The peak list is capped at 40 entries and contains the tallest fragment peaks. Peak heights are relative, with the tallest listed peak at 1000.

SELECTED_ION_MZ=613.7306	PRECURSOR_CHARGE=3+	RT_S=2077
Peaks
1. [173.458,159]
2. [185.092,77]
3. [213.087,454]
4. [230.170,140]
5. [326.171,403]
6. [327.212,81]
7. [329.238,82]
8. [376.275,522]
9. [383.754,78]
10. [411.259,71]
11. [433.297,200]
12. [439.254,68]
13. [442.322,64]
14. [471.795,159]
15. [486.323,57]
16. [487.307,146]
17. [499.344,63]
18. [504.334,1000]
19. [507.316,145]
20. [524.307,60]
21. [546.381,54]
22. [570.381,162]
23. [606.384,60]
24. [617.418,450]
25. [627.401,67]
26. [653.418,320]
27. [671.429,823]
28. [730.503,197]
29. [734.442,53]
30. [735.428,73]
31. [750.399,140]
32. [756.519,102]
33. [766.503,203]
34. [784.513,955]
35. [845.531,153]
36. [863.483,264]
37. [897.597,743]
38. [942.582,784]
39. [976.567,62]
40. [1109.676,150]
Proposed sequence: (tmt)-VLGATLLPDLIQK(tmt)
Conf.: confident
Also possible: -
Mods: a TMT 6/10/11-plex tag on the N-terminus and a TMT 6/10/11-plex tag on K13
Mass error: +2.9 ppm
Share of listed intensity explained: 84%
Cleavages seen: 12 of 12
Observed mass: 1838.170 Da
Order taken from the database: none
Labelled peaks:
y1 +K(tmt): 376.28
y2 +Q: 504.33
y3 +I: 617.42
y4 +L: 730.50
y5 +D: 845.53
y6 +P: 942.58
y6++: 471.80
b1 +(tmt)-V: 329.24
b2 +L: 442.32
b3 +G: 499.34
b4 +A: 570.38
b5 +T: 671.43
b6 +L: 784.51
b7 +L: 897.60
b9 +PD: 1109.68
y2-H2O: 486.32
y2-NH3: 487.31
b5-H2O: 653.42
b6-H2O: 766.50
a6: 756.52
PD-CO internal: 185.09
PD internal: 213.09
LPD internal: 326.17
LLPD internal: 439.25
whole tag: 230.17

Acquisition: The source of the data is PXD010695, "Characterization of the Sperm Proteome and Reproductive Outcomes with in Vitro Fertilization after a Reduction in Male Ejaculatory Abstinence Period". This one is from Homo sapiens. Sperm proteins digested with trypsin; label-free LC-MS/MS proteomics and analysis of lysine modifications (trimethyl, butyryl, propionyl, malonyl). Conditions of this sample: material: sperm from semen; clinical group: normal. Digest: trypsin. Which instrument and fragmentation? Orbitrap Fusion and HCD.